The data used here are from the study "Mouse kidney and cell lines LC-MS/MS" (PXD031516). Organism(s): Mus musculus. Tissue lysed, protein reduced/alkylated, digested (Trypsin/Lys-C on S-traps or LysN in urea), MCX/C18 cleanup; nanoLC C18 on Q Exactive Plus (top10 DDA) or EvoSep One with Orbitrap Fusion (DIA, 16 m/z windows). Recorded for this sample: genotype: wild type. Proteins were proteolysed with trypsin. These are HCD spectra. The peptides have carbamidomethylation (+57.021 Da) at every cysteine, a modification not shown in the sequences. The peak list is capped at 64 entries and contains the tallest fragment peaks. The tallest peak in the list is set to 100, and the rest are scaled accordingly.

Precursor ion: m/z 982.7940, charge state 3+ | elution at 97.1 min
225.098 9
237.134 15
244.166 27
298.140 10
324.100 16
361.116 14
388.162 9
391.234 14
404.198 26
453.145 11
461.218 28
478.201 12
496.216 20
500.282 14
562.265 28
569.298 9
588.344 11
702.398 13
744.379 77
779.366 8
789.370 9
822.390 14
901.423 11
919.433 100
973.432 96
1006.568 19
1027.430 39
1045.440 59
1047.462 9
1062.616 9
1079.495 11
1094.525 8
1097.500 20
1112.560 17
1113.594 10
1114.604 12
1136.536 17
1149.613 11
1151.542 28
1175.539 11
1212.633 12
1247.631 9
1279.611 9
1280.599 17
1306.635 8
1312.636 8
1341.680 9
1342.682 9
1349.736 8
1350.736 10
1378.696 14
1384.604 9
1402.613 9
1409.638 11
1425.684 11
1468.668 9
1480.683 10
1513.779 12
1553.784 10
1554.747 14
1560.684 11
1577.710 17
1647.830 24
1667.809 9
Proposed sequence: YCEAAQSEIQVLEHLNTTDPHSTFR
Estimated probability: 90%
Not ruled out: n/a
Precursor mass error: -0.4 ppm
Share of listed intensity explained: 15%
Precursor neutral mass: 2945.360 Da
Stretches of unproven order: Y1-C2, A4-Q6, S7-V11, H14-L15, N16-D19, P20-R25
Peak labels:
| m/z | ion |
|---|---|
| 324.100 | b2 |
| 453.145 | b3 |
| 744.379 | y6 |
| 1112.560 | y19^2 |
| 1175.539 | y10 |
| 1247.631 | y22^2 |
| 1425.684 | y12 |
| 1554.747 | y13 |
| 1667.809 | y14 |
Likely interfering peptide: WNSPAEEGLSDCEVFPK, charge 2, m/z 982.94; its peaks: y2 244.166, b3 388.162, y3 391.234, y9 1094.525, y10 1151.542, y14 1577.710